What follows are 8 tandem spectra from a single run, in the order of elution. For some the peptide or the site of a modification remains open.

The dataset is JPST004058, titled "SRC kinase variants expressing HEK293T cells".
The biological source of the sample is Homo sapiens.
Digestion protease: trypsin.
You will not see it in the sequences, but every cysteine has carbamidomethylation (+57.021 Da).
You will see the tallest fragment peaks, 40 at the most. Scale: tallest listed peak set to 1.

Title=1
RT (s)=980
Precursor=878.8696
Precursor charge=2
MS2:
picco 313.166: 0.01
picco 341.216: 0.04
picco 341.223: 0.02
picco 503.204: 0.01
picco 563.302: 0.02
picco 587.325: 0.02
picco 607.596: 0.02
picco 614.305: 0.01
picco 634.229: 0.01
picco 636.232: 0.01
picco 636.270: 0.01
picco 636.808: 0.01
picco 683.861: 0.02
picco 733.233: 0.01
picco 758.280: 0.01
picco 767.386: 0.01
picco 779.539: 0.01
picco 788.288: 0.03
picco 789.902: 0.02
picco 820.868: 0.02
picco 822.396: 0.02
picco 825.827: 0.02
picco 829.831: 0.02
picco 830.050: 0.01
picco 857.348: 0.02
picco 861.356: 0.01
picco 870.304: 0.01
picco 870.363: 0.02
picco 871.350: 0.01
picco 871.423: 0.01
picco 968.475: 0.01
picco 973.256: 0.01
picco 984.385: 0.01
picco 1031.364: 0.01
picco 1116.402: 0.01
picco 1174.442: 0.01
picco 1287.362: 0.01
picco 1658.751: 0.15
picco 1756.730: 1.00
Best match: SRS[Phospho]PGSPVGEGTGS[Phospho]PPK
Confidence in the match: very low, 15%
Close rivals: SRS[Phospho]PGS[Phospho]PVGEGTGSPPK (very low, 15%); S[Phospho]RSPGSPVGEGTGS[Phospho]PPK (very low, 10%); S[Phospho]RSPGS[Phospho]PVGEGTGSPPK (very low, 5%)
Observed mass: 1755.725 Da
What each peak is, taking the likeliest candidate: 341.22 y3 | 313.17 b3-98 | 634.23 b6-18 | 870.36 precursor-17^2 | 1756.73 precursor

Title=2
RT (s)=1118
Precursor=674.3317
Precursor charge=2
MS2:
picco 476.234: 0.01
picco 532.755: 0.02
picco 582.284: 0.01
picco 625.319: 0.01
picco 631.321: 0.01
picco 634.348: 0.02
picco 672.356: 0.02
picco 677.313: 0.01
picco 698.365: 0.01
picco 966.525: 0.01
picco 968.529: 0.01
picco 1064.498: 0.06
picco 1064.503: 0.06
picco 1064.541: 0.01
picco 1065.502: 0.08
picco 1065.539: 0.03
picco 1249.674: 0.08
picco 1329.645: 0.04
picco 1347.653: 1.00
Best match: SPVPKS[Phospho]PVEEAK
Confidence in the match: fairly high, 90%
Close rivals: nothing close
Precursor error: +0.4 ppm | Species: Homo sapiens | Observed mass: 1346.649 Da
What each peak is: 476.23 y4 | 672.36 y6 | 1064.50 y9 | 532.76 y9^2 | 582.28 y10^2 | 966.53 y9-98 | 1347.65 precursor | 1065.50 y9 13C

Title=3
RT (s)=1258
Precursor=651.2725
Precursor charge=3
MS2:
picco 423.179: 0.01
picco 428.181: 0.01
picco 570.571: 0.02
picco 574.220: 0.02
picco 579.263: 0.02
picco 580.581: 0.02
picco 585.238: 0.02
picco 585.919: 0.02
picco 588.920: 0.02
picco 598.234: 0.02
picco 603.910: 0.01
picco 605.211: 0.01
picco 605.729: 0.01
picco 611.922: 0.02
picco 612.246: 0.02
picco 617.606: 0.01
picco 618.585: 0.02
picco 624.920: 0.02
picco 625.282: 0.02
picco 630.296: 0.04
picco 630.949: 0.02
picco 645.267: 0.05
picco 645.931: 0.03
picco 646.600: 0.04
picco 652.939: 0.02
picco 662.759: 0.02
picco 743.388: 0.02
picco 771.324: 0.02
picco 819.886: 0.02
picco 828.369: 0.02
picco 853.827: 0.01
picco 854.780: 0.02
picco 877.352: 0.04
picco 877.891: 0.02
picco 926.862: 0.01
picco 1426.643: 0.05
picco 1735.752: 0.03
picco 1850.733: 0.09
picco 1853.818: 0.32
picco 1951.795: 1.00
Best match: TPNDGS[Phospho]YEQHISHMQK
Confidence in the match: low, 50%
Close rivals: TPNDGSY[Phospho]EQHISHMQK (very low, 35%)
Species: Homo sapiens | Observed mass: 1950.796 Da
What each peak is, taking the likeliest candidate: 630.30 y5 | 743.39 y6 | 877.35 y14^2 | 585.24 y14^3 | 1850.73 y15 | 428.18 b4 | 605.21 b10^2 | 1426.64 y12-98 | 828.37 y14-98^2 | 645.27 precursor-18^3 | 1951.80 precursor

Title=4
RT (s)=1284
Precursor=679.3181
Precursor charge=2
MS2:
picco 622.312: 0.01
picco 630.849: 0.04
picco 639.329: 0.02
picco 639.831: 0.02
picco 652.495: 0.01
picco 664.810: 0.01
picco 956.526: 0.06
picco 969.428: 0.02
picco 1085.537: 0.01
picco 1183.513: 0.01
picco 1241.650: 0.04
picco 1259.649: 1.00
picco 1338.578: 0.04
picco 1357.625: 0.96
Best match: S[Phospho]FSSQRPVVDR
Confidence in the match: low, 60%
Close rivals: SFS[Phospho]SQRPVVDR (very low, 30%)
Species: Homo sapiens | Observed mass: 1356.622 Da
What each peak is, taking the likeliest candidate: 956.53 y8 | 969.43 b8 | 1183.51 b10 | 1085.54 b10-98 | 1357.63 precursor

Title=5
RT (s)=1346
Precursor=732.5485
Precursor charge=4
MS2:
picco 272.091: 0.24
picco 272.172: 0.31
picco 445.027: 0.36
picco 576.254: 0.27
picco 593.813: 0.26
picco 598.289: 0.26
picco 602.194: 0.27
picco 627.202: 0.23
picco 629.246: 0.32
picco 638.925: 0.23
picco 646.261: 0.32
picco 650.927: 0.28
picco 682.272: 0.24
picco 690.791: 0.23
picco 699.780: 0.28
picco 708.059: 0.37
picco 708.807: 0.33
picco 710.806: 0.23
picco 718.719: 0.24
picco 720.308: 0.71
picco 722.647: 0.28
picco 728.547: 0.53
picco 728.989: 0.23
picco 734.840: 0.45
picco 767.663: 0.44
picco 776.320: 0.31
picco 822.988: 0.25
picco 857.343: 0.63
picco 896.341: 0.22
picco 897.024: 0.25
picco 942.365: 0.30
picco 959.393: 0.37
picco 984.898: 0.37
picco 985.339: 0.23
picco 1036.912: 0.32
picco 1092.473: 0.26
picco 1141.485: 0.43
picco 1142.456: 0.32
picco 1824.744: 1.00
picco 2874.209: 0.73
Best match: LQDSSDPDTGSEEEGSSRLS[Phospho]PPHS[Phospho]PR
Confidence in the match: medium, 70%
Close rivals: LQDSSDPDTGSEEEGSS[Phospho]RLSPPHS[Phospho]PR (very low, 10%); LQDSSDPDTGSEEEGSS[Phospho]RLS[Phospho]PPHSPR (very low, 5%)
Species: Homo sapiens | Observed mass: 2926.165 Da
What each peak is, taking the likeliest candidate: 272.17 y2 | 690.79 y11^2 | 1824.74 y15 | 984.90 y17^2 | 646.26 b6 | 959.39 b9 | 598.29 y10-98^2 | 682.27 y11-17^2 | 710.81 y12-17^2 | 734.84 y13-98^2 | 1092.47 y20-98^2 | 629.25 b6-17 | 942.37 b9-17 | 708.06 precursor-98^4

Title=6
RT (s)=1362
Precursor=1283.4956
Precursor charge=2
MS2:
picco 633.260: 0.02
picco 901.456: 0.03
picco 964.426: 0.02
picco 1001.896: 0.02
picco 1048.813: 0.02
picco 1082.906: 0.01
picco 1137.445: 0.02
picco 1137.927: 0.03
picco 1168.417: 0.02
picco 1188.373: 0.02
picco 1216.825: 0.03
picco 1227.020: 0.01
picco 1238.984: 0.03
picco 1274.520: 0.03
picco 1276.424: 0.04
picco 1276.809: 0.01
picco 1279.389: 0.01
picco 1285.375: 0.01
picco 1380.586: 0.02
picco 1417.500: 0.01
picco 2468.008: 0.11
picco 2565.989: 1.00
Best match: GTMDDIS[Phospho]QEEGSSQGEDSVSGSQR
Confidence in the match: low, 40%
Close rivals: GTMDDISQEEGSS[Phospho]QGEDSVSGSQR (very low, 10%); GTMDDISQEEGS[Phospho]SQGEDSVSGSQR (very low, 5%)
Observed mass: 2564.977 Da
What each peak is, taking the likeliest candidate: 964.43 y9 | 1380.59 y14 | 633.26 b6 | 1417.50 b13 | 2565.99 precursor

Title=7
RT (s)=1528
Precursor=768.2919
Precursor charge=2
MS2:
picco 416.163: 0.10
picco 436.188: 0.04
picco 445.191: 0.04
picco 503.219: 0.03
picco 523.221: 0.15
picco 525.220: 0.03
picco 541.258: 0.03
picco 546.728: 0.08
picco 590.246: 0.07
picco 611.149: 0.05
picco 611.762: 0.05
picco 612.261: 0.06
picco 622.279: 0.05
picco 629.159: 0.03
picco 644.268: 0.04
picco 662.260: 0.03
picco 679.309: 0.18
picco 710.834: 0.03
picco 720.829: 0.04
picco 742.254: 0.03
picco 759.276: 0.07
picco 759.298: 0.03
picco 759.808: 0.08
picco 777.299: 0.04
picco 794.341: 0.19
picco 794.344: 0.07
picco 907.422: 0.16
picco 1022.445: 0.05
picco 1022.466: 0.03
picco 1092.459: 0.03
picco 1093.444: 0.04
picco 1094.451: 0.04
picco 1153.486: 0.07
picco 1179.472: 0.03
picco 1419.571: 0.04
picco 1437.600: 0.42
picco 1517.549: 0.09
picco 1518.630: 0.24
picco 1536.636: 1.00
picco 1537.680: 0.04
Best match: SQS[Phospho]MDIDGVSCEK
Confidence in the match: medium, 80%
Close rivals: S[Phospho]QSMDIDGVSCEK (very low, 15%)
Species: Homo sapiens | Observed mass: 1534.569 Da
What each peak is, taking the likeliest candidate: 436.19 y3 | 523.22 y4 | 622.28 y5 | 679.31 y6 | 794.34 y7 | 907.42 y8 | 1022.45 y9 | 1153.49 y10 | 629.16 b5 | 742.25 b6 | 777.30 y7-17 | 503.22 y9-17^2 | 611.76 y11-98^2 | 416.16 b4-98 | 611.15 b5-18 | 644.27 b6-98 | 759.30 b7-98 | 759.28 precursor-18^2 | 612.26 y11-98^2 13C

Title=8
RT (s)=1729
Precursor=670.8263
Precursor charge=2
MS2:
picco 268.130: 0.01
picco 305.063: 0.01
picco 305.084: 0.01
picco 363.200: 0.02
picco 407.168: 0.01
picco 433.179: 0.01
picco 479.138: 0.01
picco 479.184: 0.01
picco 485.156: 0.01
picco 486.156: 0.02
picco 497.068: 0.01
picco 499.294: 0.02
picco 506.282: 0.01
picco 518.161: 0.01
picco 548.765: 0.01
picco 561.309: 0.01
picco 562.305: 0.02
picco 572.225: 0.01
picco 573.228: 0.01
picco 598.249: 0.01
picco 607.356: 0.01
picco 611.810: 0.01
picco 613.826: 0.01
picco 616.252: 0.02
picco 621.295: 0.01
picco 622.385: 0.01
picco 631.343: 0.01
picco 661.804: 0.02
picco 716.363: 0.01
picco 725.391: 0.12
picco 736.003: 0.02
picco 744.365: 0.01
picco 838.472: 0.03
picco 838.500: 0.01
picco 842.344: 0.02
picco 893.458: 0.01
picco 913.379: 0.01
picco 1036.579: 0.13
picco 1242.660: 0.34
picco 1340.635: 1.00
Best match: HS[Phospho]PTLPEPGGLR
Confidence in the match: fairly high, 90%
Close rivals: nothing close
Precursor error: +7.1 ppm | Species: Homo sapiens | Observed mass: 1339.638 Da
What each peak is: 499.29 y5 | 725.39 y7 | 363.20 y7^2 | 838.47 y8 | 1036.58 y10 | 305.06 b2 | 616.25 b5 | 842.34 b7 | 485.16 b4-18 | 744.37 b7-98 | 661.80 precursor-18^2 | 1340.64 precursor